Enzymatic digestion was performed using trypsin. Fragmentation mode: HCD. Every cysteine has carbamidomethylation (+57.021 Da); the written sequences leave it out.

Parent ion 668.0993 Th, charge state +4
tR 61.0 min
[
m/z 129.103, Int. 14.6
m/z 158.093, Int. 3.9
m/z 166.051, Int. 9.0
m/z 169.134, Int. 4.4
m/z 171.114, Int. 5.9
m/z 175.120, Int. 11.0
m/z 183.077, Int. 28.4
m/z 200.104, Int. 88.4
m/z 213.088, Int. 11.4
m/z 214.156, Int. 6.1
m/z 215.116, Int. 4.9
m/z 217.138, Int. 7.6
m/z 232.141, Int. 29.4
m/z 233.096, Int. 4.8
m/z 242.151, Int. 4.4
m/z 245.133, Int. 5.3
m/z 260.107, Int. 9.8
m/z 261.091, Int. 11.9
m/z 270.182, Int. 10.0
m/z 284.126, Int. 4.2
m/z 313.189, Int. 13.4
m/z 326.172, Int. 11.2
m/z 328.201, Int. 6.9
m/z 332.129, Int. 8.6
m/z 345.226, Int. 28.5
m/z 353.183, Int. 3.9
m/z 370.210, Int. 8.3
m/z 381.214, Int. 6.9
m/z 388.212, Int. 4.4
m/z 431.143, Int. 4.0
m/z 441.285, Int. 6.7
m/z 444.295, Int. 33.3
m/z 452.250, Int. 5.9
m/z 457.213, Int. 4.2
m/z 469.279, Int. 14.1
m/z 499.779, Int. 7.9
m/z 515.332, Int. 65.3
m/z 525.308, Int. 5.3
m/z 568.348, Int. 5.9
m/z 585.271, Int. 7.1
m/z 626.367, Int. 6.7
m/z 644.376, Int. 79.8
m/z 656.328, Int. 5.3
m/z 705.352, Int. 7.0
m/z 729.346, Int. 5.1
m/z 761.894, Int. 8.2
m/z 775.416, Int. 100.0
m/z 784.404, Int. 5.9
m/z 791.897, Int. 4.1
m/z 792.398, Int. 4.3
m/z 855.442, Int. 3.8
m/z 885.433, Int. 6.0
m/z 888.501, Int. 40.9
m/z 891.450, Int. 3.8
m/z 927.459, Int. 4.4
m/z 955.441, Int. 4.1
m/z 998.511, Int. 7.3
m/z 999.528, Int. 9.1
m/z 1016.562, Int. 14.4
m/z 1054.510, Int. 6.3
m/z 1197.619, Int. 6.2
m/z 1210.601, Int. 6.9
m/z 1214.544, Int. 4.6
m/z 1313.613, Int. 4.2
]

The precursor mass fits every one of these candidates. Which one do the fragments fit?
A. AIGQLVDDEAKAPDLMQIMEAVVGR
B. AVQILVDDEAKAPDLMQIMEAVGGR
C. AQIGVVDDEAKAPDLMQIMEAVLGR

Option C. Per candidate, the matched b and y ions number 4 for A, 4 for B and 19 for C.

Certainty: 99%
Ions assigned:
| m/z | ion |
|---|---|
| 175.12 | y1 +R |
| 232.14 | y2 +G |
| 345.23 | y3 +L |
| 444.30 | y4 +V |
| 515.33 | y5 +A |
| 644.38 | y6 +E |
| 775.42 | y7 +M |
| 388.21 | y7++ |
| 888.50 | y8 +I |
| 1016.56 | y9 +Q |
| 200.10 | b2 +AQ |
| 313.19 | b3 +I |
| 370.21 | b4 +G |
| 469.28 | b5 +V |
| 568.35 | b6 +V |
| 1197.62 | b12 |
| 705.35 | b14++ +PD |
| 761.89 | b15++ +L |
| 891.45 | b17++ +MQ |
| 158.09 | y1-NH3 |
| 215.12 | y2-NH3 |
| 328.20 | y3-NH3 |
| 626.37 | y6-H2O |
| 999.53 | y9-NH3 |
| 499.78 | y9-H2O++ |
| 183.08 | b2-NH3 |
| 353.18 | b4-NH3 |
| 452.25 | b5-NH3 |
| 441.29 | a5 |
| 171.11 | internal IG |
| 213.09 | internal PD |
| 214.16 | internal QI-CO |
| 217.14 | internal LM-CO |
| 233.10 | internal ME-CO |
| 242.15 | internal QI |
| 245.13 | internal LM |
| 260.11 | internal MQ |
| 261.09 | internal ME |
| 270.18 | internal IGV |
| 284.13 | internal APD |
| 326.17 | internal PDL |
| 332.13 | internal MEA |
| 431.14 | internal DDEA |
| 457.21 | internal PDLM |
| 585.27 | internal PDLMQ |